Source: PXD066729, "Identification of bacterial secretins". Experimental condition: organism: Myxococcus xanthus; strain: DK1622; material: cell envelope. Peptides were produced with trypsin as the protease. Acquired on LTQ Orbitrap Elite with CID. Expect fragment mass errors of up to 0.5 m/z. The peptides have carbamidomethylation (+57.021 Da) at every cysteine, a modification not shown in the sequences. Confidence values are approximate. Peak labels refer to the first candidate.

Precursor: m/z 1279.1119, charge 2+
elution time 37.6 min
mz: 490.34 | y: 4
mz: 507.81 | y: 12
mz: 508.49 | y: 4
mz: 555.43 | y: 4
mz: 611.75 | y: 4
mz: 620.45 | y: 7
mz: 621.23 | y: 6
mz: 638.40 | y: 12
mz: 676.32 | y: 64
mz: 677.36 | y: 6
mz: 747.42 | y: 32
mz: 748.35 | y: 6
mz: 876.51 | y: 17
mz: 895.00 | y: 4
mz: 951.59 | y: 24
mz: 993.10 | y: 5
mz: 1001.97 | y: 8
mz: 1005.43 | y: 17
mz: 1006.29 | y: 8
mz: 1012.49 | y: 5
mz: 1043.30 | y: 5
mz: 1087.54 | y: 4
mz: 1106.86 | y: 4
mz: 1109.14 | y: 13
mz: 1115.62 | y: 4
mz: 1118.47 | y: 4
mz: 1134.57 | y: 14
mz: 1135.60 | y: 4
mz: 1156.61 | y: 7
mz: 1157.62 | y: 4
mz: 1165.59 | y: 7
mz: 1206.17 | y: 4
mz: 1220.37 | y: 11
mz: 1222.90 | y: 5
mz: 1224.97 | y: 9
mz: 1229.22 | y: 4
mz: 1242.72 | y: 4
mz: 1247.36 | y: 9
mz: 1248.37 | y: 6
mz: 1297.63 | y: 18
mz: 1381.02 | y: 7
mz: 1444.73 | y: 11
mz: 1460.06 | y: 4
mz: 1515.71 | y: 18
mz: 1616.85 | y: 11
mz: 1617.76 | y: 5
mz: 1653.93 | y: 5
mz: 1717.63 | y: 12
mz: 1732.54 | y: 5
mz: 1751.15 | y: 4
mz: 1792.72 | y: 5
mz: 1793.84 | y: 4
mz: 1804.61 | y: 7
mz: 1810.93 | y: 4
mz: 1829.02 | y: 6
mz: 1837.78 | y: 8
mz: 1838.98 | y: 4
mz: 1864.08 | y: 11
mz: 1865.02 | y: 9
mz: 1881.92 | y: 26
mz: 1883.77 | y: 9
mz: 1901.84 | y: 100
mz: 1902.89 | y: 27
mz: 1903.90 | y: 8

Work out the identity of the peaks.
1901.84 = y17 | 676.32 = y6 | 747.42 = y7 | 1902.89 = y17 M+1 | 1881.92 = b17 | 951.59 = y17^2 | 1515.71 = y13 | 1297.63 = y11 | 1005.43 = y9 | 876.51 = y8 | 1134.57 = y10 | 1109.14 = y20^2 | 638.40 = b6-H2O | 1717.63 = y15 | 1444.73 = y12 | 1616.85 = y14 | 1864.08 = b17-H2O | 1883.77 = y17-H2O | 1865.02 = b17-H2O M+1 | 1001.97 = y18^2 | 1006.29 = y9 M+1 | 1165.59 = y21^2 | 1804.61 = y16 | 748.35 = y7 M+1 | 677.36 = y6 M+1 | 1792.72 = b16-H2O | 1653.93 = a15 | 1222.90 = y22^2 | 1617.76 = y14 M+1 | 1242.72 = b12-H2O | 508.49 = y4 | 555.43 = b5 | 1135.60 = y10 M+1 | 490.34 = y4-H2O | 1810.93 = b16

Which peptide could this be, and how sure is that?
LNLLTTPSTTAM[+15.9949]YEEEAPAGEFR (confidence 99%)

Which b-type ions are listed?
b5, b16 and b17.